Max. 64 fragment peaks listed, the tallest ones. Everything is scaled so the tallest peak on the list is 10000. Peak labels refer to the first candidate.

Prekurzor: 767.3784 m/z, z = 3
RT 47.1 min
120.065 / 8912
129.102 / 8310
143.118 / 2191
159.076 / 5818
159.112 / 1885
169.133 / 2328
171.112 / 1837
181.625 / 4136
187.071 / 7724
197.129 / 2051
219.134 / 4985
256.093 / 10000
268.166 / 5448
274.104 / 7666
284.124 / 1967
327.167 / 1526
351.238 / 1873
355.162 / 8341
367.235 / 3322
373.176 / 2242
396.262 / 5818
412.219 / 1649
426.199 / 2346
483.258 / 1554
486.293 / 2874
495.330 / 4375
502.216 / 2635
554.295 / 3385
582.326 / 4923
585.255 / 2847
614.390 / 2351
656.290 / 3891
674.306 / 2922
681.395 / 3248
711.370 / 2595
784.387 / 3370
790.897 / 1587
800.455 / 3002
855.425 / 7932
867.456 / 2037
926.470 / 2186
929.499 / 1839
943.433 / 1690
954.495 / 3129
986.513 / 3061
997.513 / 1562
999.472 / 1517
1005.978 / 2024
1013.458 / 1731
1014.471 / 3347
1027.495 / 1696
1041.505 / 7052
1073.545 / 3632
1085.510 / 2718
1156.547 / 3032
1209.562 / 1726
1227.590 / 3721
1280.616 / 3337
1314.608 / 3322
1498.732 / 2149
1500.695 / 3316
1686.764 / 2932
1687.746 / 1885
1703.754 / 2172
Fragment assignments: y1+ +T (120.065) | y2+ +V (219.134) | y5+ +PVA (486.293) | y6+ +K (614.390) | y8+ +GE (800.455) | y9+ +E (929.499) | y10+ +G (986.513) | y11+ +S (1073.545) | y16+ (1498.732) | b2+ +DA (187.071) | b3+ +S (274.104) | b4+ +V (373.176) | b5+ +E (502.216) | b7+ +TA (674.306) | b10+ +KPD (1014.471) | b11+ +A (1085.510) | b12+ +A (1156.547) | b13+ +A (1227.590) | b14+ +S (1314.608) | b16+ +GE (1500.695) | b18+ +GE (1686.764) | b21++ +KPV (1005.978) | b22++ +A (1041.505) | b3-H2O+ (256.093) | b4-H2O+ (355.162) | b6-H2O+ (585.255) | b7-H2O+ (656.290) | b8-H2O+ (784.387) | b13-H2O+ (1209.562) | a2+ (159.076) | int(VA-CO) (143.118) | int(PV-CO) (169.133) | int(VA) (171.112) | int(PV) (197.129) | int(PVA) (268.166) | int(PDA) (284.124) | int(PVAV) (367.235) | int(KPVA) (396.262) | int(AKPD) (412.219) | int(PDAAA) (426.199)
Candidate: DASVETAKPDAAASGEGEKPVAVT [99%]
Modified residues: none
Calculated monoisotopic mass: 2299.1179 Da
Bond coverage: 18 of 23
Specificity: one end was not made by the enzyme

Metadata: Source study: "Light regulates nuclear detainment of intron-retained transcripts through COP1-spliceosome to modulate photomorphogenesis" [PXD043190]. The specimen is from Arabidopsis thaliana. Recorded for this sample: genotype: DCS1 overexpression (YFP tag); treatment: immunoprecipitation bait DCS1 (YFP tag). The digest was prepared with trypsin. Acquisition: HCD on Orbitrap Fusion.